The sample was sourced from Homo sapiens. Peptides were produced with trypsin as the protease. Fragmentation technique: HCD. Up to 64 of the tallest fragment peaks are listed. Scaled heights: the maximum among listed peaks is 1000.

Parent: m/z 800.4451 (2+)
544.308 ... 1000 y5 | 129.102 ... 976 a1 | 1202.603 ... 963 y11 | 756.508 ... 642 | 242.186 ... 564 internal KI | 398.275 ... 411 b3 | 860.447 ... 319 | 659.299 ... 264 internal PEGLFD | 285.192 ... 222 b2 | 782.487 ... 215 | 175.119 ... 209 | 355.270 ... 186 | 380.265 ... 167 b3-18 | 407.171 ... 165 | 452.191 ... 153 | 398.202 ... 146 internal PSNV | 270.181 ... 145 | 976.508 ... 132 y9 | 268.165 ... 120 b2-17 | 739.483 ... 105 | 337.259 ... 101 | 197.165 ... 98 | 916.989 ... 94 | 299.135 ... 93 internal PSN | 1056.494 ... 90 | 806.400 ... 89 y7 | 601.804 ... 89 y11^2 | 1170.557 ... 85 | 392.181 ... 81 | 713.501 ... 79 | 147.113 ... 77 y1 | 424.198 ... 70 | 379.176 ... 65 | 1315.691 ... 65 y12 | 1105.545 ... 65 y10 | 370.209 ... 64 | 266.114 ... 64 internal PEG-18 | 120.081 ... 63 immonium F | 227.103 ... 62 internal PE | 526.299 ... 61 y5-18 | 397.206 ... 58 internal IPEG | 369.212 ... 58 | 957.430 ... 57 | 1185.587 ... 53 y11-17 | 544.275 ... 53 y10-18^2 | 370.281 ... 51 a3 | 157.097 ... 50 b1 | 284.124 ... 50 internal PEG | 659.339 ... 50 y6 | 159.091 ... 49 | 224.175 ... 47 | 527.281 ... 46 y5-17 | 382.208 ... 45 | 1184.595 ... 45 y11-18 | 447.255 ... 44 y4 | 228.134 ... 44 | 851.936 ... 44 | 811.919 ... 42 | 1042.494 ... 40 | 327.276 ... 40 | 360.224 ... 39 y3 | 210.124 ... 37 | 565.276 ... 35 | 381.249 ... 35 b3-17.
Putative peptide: [Carbamyl]-LKIPEGLFDPSNVK
How sure: 0.99
Molecular formula: C73H118N18O22
Precursor error: +5.5 ppm
Share of listed intensity explained: 64%
Source protein: Actin-like protein 6A (ACTL6A, O96019)
Protein positions: 302-315
Species: Homo sapiens
Measured neutral mass: 1598.876 Da
Stretches of unproven order: G6-L7, N12-V13